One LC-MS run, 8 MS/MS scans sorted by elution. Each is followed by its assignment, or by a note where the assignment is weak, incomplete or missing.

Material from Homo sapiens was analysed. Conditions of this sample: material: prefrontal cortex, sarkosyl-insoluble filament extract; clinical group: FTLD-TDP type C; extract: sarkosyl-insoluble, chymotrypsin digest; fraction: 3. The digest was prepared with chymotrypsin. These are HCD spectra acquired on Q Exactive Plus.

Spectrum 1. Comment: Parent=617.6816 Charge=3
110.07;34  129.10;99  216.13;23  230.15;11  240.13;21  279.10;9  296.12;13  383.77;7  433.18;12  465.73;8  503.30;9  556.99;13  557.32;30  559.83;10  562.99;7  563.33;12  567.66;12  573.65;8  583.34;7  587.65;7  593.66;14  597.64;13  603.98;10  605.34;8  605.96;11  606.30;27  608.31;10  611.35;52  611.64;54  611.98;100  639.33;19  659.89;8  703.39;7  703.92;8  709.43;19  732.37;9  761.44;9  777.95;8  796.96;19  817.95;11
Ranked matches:
  SKTKKPPTHITVVHNY at M+1, 99%
Assignments:
110.07;34 [imm(H)]  129.10;99 [n/a]  216.13;23 [b2]  230.15;11 [n/a]  240.13;21 [n/a]  279.10;9 [y2-NH3]  296.12;13 [y2]  383.77;7 [n/a]  433.18;12 [y3]  465.73;8 [n/a]  503.30;9 [b9²⁺]  556.99;13 [n/a]  557.32;30 [n/a]  559.83;10 [b10²⁺]  562.99;7 [n/a]  563.33;12 [n/a]  567.66;12 [n/a]  573.65;8 [n/a]  583.34;7 [n/a]  587.65;7 [n/a]  593.66;14 [n/a]  597.64;13 [n/a]  603.98;10 [n/a]  605.34;8 [n/a]  605.96;11 [n/a]  606.30;27 [n/a]  608.31;10 [n/a]  611.35;52 [n/a]  611.64;54 [n/a]  611.98;100 [n/a]  639.33;19 [y11²⁺]  659.89;8 [b12²⁺]  703.39;7 [y12²⁺]  703.92;8 [n/a]  709.43;19 [b13²⁺]  732.37;9 [y6]  761.44;9 [n/a]  777.95;8 [b14²⁺]  796.96;19 [n/a]  817.95;11 [y14²⁺]

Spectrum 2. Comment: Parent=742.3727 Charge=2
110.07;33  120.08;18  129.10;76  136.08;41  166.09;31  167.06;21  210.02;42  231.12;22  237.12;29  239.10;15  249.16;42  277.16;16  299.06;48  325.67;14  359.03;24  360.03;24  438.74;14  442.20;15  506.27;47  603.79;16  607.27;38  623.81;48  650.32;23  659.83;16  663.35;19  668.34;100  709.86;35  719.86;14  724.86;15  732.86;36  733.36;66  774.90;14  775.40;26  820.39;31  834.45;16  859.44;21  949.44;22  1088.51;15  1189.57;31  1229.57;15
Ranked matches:
  IYTREGRPSGEAF at M+1, 99%
Assignments:
110.07;33 [n/a]  120.08;18 [imm(F)]  129.10;76 [n/a]  136.08;41 [imm(Y)]  166.09;31 [y1]  167.06;21 [n/a]  210.02;42 [n/a]  231.12;22 [n/a]  237.12;29 [y2]  239.10;15 [n/a]  249.16;42 [a2]  277.16;16 [b2]  299.06;48 [n/a]  325.67;14 [n/a]  359.03;24 [n/a]  360.03;24 [n/a]  438.74;14 [b7²⁺]  442.20;15 [int PSGEA]  506.27;47 [n/a]  603.79;16 [y11²⁺]  607.27;38 [y6]  623.81;48 [b11²⁺]  650.32;23 [b12-H2O²⁺]  659.83;16 [n/a]  663.35;19 [b5]  668.34;100 [n/a]  709.86;35 [n/a]  719.86;14 [n/a]  724.86;15 [n/a]  732.86;36 [precursor-H2O²⁺]  733.36;66 [precursor-NH3²⁺]  774.90;14 [n/a]  775.40;26 [n/a]  820.39;31 [y8]  834.45;16 [n/a]  859.44;21 [b7-NH3]  949.44;22 [y9]  1088.51;15 [y10-NH3]  1189.57;31 [y11-NH3]  1229.57;15 [b11-NH3]

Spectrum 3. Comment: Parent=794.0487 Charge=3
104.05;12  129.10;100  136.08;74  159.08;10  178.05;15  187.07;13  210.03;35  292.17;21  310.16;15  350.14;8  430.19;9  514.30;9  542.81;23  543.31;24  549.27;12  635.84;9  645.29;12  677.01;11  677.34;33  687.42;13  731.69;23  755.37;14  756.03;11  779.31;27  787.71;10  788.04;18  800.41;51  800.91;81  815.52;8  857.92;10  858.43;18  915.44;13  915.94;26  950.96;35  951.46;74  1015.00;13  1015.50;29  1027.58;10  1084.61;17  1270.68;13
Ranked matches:
  DAYKADDPTMGEGPDKARSQLL at M+2, 99%
Assignments:
104.05;12 [imm(M)]  129.10;100 [n/a]  136.08;74 [imm(Y)]  159.08;10 [a2]  178.05;15 [n/a]  187.07;13 [b2]  210.03;35 [n/a]  292.17;21 [int YK]  310.16;15 [n/a]  350.14;8 [b3]  430.19;9 [int KADD]  514.30;9 [y9²⁺]  542.81;23 [y10²⁺]  543.31;24 [y10²⁺ iso1]  549.27;12 [b5]  635.84;9 [y12²⁺]  645.29;12 [n/a]  677.01;11 [y19³⁺]  677.34;33 [y19³⁺ iso1]  687.42;13 [y6]  731.69;23 [n/a]  755.37;14 [n/a]  756.03;11 [n/a]  779.31;27 [b7]  787.71;10 [precursor-NH3³⁺]  788.04;18 [precursor-NH3³⁺ iso1]  800.41;51 [y15²⁺]  800.91;81 [y15²⁺ iso1]  815.52;8 [y7]  857.92;10 [y16²⁺]  858.43;18 [y16²⁺ iso1]  915.44;13 [y17²⁺]  915.94;26 [y17²⁺ iso1]  950.96;35 [y18²⁺]  951.46;74 [y18²⁺ iso1]  1015.00;13 [y19²⁺]  1015.50;29 [y19²⁺ iso1]  1027.58;10 [y9]  1084.61;17 [y10]  1270.68;13 [y12]

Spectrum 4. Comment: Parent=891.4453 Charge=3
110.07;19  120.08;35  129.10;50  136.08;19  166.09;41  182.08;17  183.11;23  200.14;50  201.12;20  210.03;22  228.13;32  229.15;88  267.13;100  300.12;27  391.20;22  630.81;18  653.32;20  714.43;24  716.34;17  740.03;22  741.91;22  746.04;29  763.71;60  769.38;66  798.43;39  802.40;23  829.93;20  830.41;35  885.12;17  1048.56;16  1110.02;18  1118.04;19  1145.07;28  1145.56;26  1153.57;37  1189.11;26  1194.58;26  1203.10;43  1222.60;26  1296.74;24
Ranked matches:
  QVLIDARDC(cam)PHISQRSQTEAVTF at M+1, 90%
Assignments:
110.07;19 [imm(H)]  120.08;35 [imm(F)]  129.10;50 [n/a]  136.08;19 [n/a]  166.09;41 [y1]  182.08;17 [n/a]  183.11;23 [n/a]  200.14;50 [a2]  201.12;20 [n/a]  210.03;22 [n/a]  228.13;32 [b2]  229.15;88 [n/a]  267.13;100 [y2]  300.12;27 [n/a]  391.20;22 [n/a]  630.81;18 [n/a]  653.32;20 [b11²⁺]  714.43;24 [n/a]  716.34;17 [n/a]  740.03;22 [n/a]  741.91;22 [n/a]  746.04;29 [n/a]  763.71;60 [n/a]  769.38;66 [n/a]  798.43;39 [n/a]  802.40;23 [n/a]  829.93;20 [n/a]  830.41;35 [n/a]  885.12;17 [precursor-H2O³⁺]  1048.56;16 [n/a]  1110.02;18 [n/a]  1118.04;19 [b19²⁺]  1145.07;28 [n/a]  1145.56;26 [n/a]  1153.57;37 [b20²⁺]  1189.11;26 [n/a]  1194.58;26 [b21-NH3²⁺]  1203.10;43 [b21²⁺]  1222.60;26 [y21²⁺]  1296.74;24 [n/a]

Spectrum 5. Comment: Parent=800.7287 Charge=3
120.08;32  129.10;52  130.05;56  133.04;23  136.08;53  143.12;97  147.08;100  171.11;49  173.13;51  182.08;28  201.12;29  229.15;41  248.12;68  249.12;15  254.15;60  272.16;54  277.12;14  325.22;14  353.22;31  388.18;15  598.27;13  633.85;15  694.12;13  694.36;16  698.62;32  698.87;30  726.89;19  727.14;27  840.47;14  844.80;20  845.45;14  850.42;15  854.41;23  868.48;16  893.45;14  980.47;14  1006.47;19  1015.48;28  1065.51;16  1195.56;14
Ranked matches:
  GITVAELTGDHQLC(cam)KEEISATQ, 60%
Assignments:
120.08;32 [n/a]  129.10;52 [n/a]  130.05;56 [y1-NH3]  133.04;23 [imm(C(cam))]  136.08;53 [n/a]  143.12;97 [a2]  147.08;100 [y1]  171.11;49 [b2]  173.13;51 [int TV-CO]  182.08;28 [n/a]  201.12;29 [int TV]  229.15;41 [n/a]  248.12;68 [y2]  249.12;15 [n/a]  254.15;60 [b3-H2O]  272.16;54 [b3]  277.12;14 [n/a]  325.22;14 [n/a]  353.22;31 [b4-H2O]  388.18;15 [y4-H2O]  598.27;13 [n/a]  633.85;15 [n/a]  694.12;13 [n/a]  694.36;16 [n/a]  698.62;32 [n/a]  698.87;30 [n/a]  726.89;19 [n/a]  727.14;27 [n/a]  840.47;14 [n/a]  844.80;20 [n/a]  845.45;14 [n/a]  850.42;15 [n/a]  854.41;23 [n/a]  868.48;16 [n/a]  893.45;14 [n/a]  980.47;14 [n/a]  1006.47;19 [y18-H2O²⁺]  1015.48;28 [y18²⁺]  1065.51;16 [n/a]  1195.56;14 [n/a]

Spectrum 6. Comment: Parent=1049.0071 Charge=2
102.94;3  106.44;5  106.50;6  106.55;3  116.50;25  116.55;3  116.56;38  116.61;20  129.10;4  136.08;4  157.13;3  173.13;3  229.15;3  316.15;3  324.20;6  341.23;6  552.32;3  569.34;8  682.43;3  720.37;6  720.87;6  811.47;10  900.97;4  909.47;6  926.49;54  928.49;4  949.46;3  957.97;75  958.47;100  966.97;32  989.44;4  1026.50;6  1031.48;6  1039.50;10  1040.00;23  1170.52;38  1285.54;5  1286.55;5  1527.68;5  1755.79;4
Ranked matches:
  ALRVELEDWNGRTSTADY at M+1, 90%
Assignments:
102.94;3 [n/a]  106.44;5 [n/a]  106.50;6 [n/a]  106.55;3 [n/a]  116.50;25 [n/a]  116.55;3 [n/a]  116.56;38 [n/a]  116.61;20 [n/a]  129.10;4 [n/a]  136.08;4 [imm(Y)]  157.13;3 [a2]  173.13;3 [n/a]  229.15;3 [n/a]  316.15;3 [n/a]  324.20;6 [b3-NH3]  341.23;6 [b3]  552.32;3 [b5-NH3]  569.34;8 [b5]  682.43;3 [b6]  720.37;6 [b12²⁺]  720.87;6 [b12²⁺ iso1]  811.47;10 [b7]  900.97;4 [n/a]  909.47;6 [b8-NH3]  926.49;54 [b8]  928.49;4 [n/a]  949.46;3 [b17-NH3²⁺]  957.97;75 [b17²⁺]  958.47;100 [b17²⁺ iso1]  966.97;32 [n/a]  989.44;4 [n/a]  1026.50;6 [n/a]  1031.48;6 [n/a]  1039.50;10 [precursor-H2O²⁺]  1040.00;23 [precursor-NH3²⁺]  1170.52;38 [y10]  1285.54;5 [y11]  1286.55;5 [y11 iso1]  1527.68;5 [y13]  1755.79;4 [y15]

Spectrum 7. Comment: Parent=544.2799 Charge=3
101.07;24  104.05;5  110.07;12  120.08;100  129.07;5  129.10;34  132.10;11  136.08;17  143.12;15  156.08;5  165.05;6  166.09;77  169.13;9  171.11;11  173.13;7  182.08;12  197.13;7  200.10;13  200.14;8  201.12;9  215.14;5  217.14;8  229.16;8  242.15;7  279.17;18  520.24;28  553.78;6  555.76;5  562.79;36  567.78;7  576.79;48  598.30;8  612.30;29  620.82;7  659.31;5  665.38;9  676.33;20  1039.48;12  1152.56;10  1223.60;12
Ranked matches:
  AKSQHLDSDGLAQIF at M+1, 99%
Assignments:
101.07;24 [imm(Q)]  104.05;5 [n/a]  110.07;12 [imm(H)]  120.08;100 [imm(F)]  129.07;5 [n/a]  129.10;34 [n/a]  132.10;11 [n/a]  136.08;17 [n/a]  143.12;15 [int GL-CO]  156.08;5 [n/a]  165.05;6 [n/a]  166.09;77 [y1]  169.13;9 [n/a]  171.11;11 [int GL]  173.13;7 [n/a]  182.08;12 [n/a]  197.13;7 [n/a]  200.10;13 [int AQ]  200.14;8 [b2]  201.12;9 [n/a]  215.14;5 [n/a]  217.14;8 [n/a]  229.16;8 [n/a]  242.15;7 [int QI]  279.17;18 [y2]  520.24;28 [b10²⁺]  553.78;6 [n/a]  555.76;5 [n/a]  562.79;36 [n/a]  567.78;7 [b11-H2O²⁺]  576.79;48 [b11²⁺]  598.30;8 [n/a]  612.30;29 [b12²⁺]  620.82;7 [n/a]  659.31;5 [n/a]  665.38;9 [n/a]  676.33;20 [b13²⁺]  1039.48;12 [b10]  1152.56;10 [b11]  1223.60;12 [b12]

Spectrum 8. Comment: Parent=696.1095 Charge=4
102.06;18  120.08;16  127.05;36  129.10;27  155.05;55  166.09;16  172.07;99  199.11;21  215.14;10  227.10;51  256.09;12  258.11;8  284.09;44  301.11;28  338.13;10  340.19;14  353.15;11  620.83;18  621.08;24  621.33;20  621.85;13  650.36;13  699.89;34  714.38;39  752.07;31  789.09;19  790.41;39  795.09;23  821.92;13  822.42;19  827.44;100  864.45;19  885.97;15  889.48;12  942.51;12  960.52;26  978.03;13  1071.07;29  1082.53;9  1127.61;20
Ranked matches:
  GNEPEIGEALKEDVGPGKAVPREELF at M+1, 99%
Assignments:
102.06;18 [imm(E)]  120.08;16 [imm(F)]  127.05;36 [n/a]  129.10;27 [n/a]  155.05;55 [b2-NH3]  166.09;16 [y1]  172.07;99 [b2]  199.11;21 [int EP-CO]  215.14;10 [n/a]  227.10;51 [int EP]  256.09;12 [n/a]  258.11;8 [int GEA]  284.09;44 [b3-NH3]  301.11;28 [b3]  338.13;10 [n/a]  340.19;14 [int PEI]  353.15;11 [n/a]  620.83;18 [y23⁴⁺]  621.08;24 [y23⁴⁺ iso1]  621.33;20 [y23⁴⁺ iso2]  621.85;13 [y11²⁺]  650.36;13 [y12²⁺]  699.89;34 [y13²⁺]  714.38;39 [y20³⁺]  752.07;31 [y21³⁺]  789.09;19 [n/a]  790.41;39 [y6]  795.09;23 [y22³⁺]  821.92;13 [y15²⁺]  822.42;19 [y15²⁺ iso1]  827.44;100 [y23³⁺]  864.45;19 [n/a]  885.97;15 [y16²⁺]  889.48;12 [y7]  942.51;12 [y17²⁺]  960.52;26 [y8]  978.03;13 [y18²⁺]  1071.07;29 [y20²⁺]  1082.53;9 [n/a]  1127.61;20 [y21²⁺]